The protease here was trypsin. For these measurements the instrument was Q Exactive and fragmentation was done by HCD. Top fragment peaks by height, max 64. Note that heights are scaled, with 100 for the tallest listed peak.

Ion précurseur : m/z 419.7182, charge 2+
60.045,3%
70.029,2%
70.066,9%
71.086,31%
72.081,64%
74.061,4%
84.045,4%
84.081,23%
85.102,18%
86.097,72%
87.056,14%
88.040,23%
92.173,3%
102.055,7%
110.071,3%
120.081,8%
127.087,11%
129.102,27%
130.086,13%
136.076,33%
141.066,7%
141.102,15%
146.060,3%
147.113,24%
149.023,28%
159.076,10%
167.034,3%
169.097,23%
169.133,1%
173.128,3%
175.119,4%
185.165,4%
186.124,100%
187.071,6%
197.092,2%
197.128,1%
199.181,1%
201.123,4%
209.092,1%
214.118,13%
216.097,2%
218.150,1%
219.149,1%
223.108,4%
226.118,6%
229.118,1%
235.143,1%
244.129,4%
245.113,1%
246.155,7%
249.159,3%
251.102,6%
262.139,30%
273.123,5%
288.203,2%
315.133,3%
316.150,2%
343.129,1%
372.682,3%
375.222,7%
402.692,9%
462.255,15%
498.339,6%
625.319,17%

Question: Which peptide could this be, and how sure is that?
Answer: NVYSIDK [very strong, 99%]

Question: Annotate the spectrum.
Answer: 186.124: a2; 86.097: imm(L/I); 72.081: imm(V); 136.076: imm(Y); 262.139: y2; 129.102: y1-H2O; 147.113: y1; 84.081: imm(K-NH3); 88.040: imm(D); 625.319: y5; 462.255: y4; 87.056: a1; 130.086: y1-NH3; 214.118: b2; 375.222: y3; 251.102: internal-YS; 201.123: internal-SI; 223.108: internal-YS-CO; 244.129: y2-H2O; 173.128: internal-SI-CO; 60.045: imm(S); 316.150: internal-SID; 197.092: b2-NH3; 245.113: y2-NH3; 229.118: internal-ID

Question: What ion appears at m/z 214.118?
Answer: m/z 214.118: b2, the first 2 residues (NV), charge 1+.

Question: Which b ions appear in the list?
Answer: b2.